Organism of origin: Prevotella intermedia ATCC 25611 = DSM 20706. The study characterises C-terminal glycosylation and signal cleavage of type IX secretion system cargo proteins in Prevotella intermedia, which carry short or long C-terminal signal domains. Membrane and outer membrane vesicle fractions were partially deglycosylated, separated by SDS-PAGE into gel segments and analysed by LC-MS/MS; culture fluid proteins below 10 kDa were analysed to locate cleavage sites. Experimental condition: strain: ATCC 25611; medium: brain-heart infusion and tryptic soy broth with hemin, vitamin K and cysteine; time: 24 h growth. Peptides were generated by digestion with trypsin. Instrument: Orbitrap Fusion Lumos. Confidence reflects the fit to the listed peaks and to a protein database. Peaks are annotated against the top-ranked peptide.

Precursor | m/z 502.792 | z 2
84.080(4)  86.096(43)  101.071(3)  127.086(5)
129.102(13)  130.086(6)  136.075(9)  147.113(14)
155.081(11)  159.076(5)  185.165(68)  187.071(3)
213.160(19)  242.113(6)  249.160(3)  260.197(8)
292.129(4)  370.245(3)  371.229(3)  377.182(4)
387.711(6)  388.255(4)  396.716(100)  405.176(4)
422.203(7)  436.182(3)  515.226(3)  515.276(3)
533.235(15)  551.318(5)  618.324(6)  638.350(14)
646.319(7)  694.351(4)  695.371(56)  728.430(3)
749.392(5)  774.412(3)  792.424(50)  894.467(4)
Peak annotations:
* 147.113 = y1 +K
* 260.197 = y2 +L
* 388.255 = y3 +Q
* 551.318 = y4 +Y
* 638.350 = y5 +S
* 695.371 = y6 +G
* 792.424 = y7 +P
* 396.716 = y7++
* 213.160 = b2 +LV
* 129.102 = y1-H2O
* 130.086 = y1-NH3
* 370.245 = y3-H2O
* 371.229 = y3-NH3
* 774.412 = y7-H2O
* 387.711 = y7-H2O++
* 185.165 = a2
* 127.086 = int(PG-CO)
* 155.081 = int(PG)
* 242.113 = int(PGS)
* 292.129 = int(YQ)
* 405.176 = int(PGSY)
* 436.182 = int(GSYQ)
* 533.235 = int(PGSYQ)
* 646.319 = int(PGSYQL)
* 84.080 = immonium K-NH3
* 86.096 = immonium L/I
* 101.071 = immonium Q
* 136.075 = immonium Y
Hits:
1) LVPGSYQLK (0.99)
Modifications: none | Explained intensity: 91% | Stretches of unproven order: L1-V2